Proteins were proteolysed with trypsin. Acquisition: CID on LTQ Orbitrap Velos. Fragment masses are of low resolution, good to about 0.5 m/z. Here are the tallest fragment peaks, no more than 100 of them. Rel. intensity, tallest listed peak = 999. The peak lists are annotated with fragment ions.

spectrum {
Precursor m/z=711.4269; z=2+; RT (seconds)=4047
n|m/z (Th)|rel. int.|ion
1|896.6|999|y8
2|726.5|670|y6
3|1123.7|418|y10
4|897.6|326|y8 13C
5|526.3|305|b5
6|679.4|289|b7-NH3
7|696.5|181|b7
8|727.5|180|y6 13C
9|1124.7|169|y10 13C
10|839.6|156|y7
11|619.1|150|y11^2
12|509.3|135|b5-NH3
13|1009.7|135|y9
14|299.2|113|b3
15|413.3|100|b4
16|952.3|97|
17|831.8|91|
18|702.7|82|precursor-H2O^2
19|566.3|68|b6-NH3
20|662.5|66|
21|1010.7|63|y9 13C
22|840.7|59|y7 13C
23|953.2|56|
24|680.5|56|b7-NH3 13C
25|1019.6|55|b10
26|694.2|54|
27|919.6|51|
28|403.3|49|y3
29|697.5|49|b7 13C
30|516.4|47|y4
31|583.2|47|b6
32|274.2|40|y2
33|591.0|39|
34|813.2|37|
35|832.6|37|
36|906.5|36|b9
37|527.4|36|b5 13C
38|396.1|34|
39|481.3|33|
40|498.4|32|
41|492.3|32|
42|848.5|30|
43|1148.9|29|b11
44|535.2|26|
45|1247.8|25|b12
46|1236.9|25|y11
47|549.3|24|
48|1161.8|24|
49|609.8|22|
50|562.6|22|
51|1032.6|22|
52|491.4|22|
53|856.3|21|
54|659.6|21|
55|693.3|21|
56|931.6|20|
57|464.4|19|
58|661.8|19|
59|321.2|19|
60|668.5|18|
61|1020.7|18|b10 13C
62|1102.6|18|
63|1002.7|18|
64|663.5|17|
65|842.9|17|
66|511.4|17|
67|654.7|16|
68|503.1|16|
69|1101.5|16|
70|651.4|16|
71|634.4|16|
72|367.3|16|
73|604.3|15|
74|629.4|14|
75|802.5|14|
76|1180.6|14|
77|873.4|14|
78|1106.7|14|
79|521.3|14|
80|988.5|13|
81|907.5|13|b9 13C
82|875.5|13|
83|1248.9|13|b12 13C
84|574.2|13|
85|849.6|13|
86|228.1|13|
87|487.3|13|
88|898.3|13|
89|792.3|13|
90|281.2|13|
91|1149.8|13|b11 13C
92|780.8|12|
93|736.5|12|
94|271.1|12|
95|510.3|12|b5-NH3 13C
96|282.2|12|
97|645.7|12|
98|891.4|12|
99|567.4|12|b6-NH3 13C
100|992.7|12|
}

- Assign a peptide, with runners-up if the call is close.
    NAINIGLPIIEVR, 99%